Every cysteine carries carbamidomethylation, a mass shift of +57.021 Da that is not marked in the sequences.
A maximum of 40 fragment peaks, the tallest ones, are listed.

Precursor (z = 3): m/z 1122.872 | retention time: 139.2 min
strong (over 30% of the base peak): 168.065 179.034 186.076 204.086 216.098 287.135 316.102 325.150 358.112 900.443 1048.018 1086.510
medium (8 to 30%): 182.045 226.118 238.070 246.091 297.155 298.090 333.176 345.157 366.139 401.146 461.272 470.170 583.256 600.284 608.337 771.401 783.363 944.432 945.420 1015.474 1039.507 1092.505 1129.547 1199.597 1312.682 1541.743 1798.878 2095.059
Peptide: QSAMSIMNVFYPAGASGLNDLIADEYFKDAK, probability 99%
Mods: none | Calculated mass: 3365.5948 Da | Share of listed intensity explained: 50% | Cleavages seen: 15 of 30 | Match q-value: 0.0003 | Order taken from the database: Q1-S2, M4-F10, P12-A15, S16-L18, N19-D20, D29-K31
Assigned peaks: {"b2": 216.098, "internal-PAG": 226.118, "internal-MN": 246.091, "b3": 287.135, "internal-PAGA": 297.155, "y3": 333.176, "internal-MNV": 345.157, "b4-NH3": 401.146, "y4": 461.272, "b6-H2O": 600.284, "y5": 608.337, "y6": 771.401, "y7": 900.443, "b9-H2O": 944.432, "b9-NH3": 945.420, "y8": 1015.474, "y20-NH3²⁺": 1039.507, "y20²⁺": 1048.018, "y9": 1086.510, "y21²⁺": 1129.547, "y10": 1199.597, "y11": 1312.682, "y13": 1541.743, "y16": 1798.878}

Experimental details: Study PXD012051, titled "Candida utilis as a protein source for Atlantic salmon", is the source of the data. The biological material was derived from Salmo salar. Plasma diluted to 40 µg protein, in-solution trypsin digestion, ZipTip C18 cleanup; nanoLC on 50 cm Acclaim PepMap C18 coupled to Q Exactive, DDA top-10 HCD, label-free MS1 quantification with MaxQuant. Conditions of this sample: material: blood plasma. The digesting enzyme was trypsin. Data acquired on Q Exactive.